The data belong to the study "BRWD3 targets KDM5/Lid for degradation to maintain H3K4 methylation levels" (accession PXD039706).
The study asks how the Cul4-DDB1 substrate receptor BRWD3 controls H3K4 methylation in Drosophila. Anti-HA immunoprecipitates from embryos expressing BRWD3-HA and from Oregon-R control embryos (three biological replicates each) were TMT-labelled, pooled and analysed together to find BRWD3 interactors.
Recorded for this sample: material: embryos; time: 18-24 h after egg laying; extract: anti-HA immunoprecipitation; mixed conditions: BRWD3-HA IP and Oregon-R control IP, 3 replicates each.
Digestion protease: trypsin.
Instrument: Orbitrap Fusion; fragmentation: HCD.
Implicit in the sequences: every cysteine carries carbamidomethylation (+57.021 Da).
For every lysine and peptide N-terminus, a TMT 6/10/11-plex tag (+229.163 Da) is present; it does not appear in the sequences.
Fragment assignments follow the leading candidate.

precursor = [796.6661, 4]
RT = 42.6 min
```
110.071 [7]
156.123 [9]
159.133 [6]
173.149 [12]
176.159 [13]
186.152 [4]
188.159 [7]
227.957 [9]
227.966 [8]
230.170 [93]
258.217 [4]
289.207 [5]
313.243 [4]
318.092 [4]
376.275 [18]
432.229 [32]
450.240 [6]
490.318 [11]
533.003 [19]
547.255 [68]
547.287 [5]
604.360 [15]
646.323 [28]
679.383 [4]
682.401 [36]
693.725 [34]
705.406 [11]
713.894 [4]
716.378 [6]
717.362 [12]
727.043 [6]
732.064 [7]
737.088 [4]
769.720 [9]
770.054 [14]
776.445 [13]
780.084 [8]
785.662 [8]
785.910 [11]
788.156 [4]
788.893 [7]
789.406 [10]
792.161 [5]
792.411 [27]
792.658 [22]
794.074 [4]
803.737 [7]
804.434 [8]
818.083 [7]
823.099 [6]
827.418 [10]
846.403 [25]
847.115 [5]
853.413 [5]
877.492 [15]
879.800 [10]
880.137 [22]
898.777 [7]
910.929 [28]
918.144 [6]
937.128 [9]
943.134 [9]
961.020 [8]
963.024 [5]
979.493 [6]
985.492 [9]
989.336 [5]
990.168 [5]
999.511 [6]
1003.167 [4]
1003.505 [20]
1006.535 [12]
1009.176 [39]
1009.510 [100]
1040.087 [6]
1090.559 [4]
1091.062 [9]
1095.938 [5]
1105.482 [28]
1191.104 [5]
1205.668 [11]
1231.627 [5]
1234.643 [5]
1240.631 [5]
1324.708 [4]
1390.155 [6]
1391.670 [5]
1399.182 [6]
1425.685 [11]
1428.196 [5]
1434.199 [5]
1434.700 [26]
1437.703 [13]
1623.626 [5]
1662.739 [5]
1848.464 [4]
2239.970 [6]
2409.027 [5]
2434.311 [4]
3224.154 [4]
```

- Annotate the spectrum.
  {"230.170": "cleaved tag", "289.207": "a1", "376.275": "y1", "432.229": "b2", "490.318": "y2", "547.255": "b3", "604.360": "y3", "646.323": "b4", "682.401": "y8++", "693.725": "y12+++", "705.406": "y4", "716.378": "internal DNKE", "717.362": "b5", "732.064": "y13+++", "769.720": "b15+++", "770.054": "b15+++ 13C", "776.445": "y5", "780.084": "y15+++", "788.893": "b11++", "792.161": "prec-H2O++++", "792.411": "prec-NH3++++", "792.658": "prec-NH3++++ 13C", "804.434": "y10++", "823.099": "y16+++", "846.403": "b6", "853.413": "b12++", "877.492": "y6", "879.800": "y18+++", "880.137": "y18+++ 13C", "898.777": "b19+++", "910.929": "b13++", "918.144": "y19+++", "1006.535": "y7", "1040.087": "y12++", "1105.482": "b9"}

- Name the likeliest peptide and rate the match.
  SDDVAEGSDNKEDKETATNNK (almost certain, 99%)